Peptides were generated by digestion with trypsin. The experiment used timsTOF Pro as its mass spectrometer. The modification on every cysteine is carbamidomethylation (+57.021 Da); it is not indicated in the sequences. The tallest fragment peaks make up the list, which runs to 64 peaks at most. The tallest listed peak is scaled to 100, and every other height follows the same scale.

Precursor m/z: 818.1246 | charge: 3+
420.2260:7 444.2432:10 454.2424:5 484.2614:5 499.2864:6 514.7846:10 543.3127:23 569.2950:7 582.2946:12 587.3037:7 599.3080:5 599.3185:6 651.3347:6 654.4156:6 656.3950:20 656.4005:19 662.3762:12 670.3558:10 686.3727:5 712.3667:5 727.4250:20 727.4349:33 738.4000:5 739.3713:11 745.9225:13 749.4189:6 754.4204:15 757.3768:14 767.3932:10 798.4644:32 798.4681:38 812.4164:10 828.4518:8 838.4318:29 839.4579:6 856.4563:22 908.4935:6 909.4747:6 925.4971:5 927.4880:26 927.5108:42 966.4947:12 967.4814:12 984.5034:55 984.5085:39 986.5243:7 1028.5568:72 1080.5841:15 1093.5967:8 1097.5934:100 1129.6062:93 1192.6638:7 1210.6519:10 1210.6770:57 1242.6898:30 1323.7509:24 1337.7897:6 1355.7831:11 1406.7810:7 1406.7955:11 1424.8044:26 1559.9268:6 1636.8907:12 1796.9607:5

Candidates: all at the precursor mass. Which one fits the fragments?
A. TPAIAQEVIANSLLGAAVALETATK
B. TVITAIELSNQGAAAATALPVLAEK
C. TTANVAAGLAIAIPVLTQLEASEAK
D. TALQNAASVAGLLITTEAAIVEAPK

It's D: TALQNAASVAGLLITTEAAIVEAPK.

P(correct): 0.99
Peaks accounted for:
* 444.2432 = y4
* 514.7846 = y10++
* 543.3127 = y5
* 582.2946 = b6-NH3
* 599.3185 = b6
* 656.4005 = y6
* 670.3558 = b7
* 727.4349 = y7
* 739.3713 = b8-H2O
* 757.3768 = b8
* 798.4681 = y8
* 828.4518 = a9
* 838.4318 = b9-H2O
* 856.4563 = b9
* 909.4747 = b10-H2O
* 927.4880 = b10
* 927.5108 = y9
* 966.4947 = b11-H2O
* 967.4814 = b11-NH3
* 984.5085 = b11
* 1028.5568 = y10
* 1097.5934 = b12
* 1129.6062 = y11
* 1192.6638 = b13-H2O
* 1210.6770 = b13
* 1242.6898 = y12
* 1323.7509 = b14
* 1355.7831 = y13
* 1406.7955 = b15-H2O
* 1424.8044 = b15
* 1636.8907 = b17-H2O
* 1796.9607 = b19